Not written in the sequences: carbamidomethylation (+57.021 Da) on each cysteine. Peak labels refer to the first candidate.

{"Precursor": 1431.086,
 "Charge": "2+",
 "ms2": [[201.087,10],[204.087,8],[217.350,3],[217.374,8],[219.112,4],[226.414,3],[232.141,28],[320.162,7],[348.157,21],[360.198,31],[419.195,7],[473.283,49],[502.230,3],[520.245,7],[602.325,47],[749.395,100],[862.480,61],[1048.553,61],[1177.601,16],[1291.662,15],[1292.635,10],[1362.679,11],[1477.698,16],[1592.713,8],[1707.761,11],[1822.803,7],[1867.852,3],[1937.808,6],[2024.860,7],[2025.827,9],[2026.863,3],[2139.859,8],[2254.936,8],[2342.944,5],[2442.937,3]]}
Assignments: b2 = 201.087 | internal FA = 219.112 | y2 = 232.141 | a3 = 320.162 | b3 = 348.157 | y3 = 360.198 | b4 = 419.195 | y4 = 473.283 | b5-18 = 502.230 | b5 = 520.245 | y5 = 602.325 | y6 = 749.395 | y7 = 862.480 | y8 = 1048.553 | y9 = 1177.601 | y10 = 1291.662 | y11 = 1362.679 | y12 = 1477.698 | y13 = 1592.713 | y14 = 1707.761 | y15 = 1822.803 | y16 = 1937.808 | y17 = 2024.860 | y18 = 2139.859 | y19 = 2254.936 | y21 = 2442.937
What it could be:
1. AEFATSDDSDDDDDANEWLFELQGR, probability 99%
Modified residues: none
Chemical formula: C120H169N31O51
Monoisotopic mass: 2860.1584 Da
Bonds covered: 22 of 24
Source protein: Hyaluronan-binding protein 2-like isoform X1 (LOC141377165, A0AC58H4H8)
Position in protein: 71-95
Protein's organism: Danio rerio
Observed mass: 2860.157 Da
Order not shown by the fragments: A1-E2, G24-R25

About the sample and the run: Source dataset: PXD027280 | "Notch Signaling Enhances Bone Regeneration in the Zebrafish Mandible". The sample material stems from Danio rerio. The study asks how Notch signaling affects bone regeneration after mandibular injury in zebrafish, using pharmacological Notch inhibition and conditional transgenic Notch stimulation. Proteomics of the regenerating mandible tissue was used to examine how Notch shapes the metabolic landscape of the callus. Conditions of this sample: material: regenerating mandible tissue. Digest: trypsin. These spectra were measured on Q Exactive HF. Note that fragments of known charge are reported as if singly charged.